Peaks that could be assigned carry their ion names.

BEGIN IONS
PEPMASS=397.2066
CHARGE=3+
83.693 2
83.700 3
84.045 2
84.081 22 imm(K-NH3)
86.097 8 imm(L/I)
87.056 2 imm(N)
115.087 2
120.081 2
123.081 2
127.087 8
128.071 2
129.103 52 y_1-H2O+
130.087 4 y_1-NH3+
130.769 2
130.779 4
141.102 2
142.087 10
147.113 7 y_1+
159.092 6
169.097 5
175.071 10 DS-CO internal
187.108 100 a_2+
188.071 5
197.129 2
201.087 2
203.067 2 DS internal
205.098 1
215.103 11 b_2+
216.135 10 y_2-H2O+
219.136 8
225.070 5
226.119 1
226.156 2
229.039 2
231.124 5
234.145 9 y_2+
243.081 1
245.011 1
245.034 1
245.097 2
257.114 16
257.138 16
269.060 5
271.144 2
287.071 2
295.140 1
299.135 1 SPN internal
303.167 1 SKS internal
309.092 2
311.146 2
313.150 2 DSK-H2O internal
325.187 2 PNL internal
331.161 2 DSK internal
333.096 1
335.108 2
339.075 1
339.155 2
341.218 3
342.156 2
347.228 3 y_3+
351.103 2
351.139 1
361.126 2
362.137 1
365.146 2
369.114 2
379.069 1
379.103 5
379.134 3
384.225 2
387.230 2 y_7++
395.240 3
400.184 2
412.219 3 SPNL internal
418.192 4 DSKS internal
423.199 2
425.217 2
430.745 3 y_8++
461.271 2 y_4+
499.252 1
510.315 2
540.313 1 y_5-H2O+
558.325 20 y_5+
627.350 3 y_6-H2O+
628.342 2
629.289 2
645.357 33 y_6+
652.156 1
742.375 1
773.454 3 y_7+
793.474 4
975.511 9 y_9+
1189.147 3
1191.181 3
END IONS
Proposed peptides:
#1 DVDSKSPNLSK (0.99)
Modified residues: none
Chemical formula: C49H84N14O20
Calculated monoisotopic mass: 1188.5986 Da
Cleavages seen: 9 of 10
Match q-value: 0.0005
Measured neutral mass: 1188.598 Da

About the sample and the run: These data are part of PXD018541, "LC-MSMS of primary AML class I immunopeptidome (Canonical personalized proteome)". Source species: Homo sapiens. Recorded for this sample: material: leukemic blasts; clinical group: acute myeloid leukemia; extract: MHC class I peptides. Protease treatment was omitted before the peptides were measured. Spectrometer: Q Exactive HF.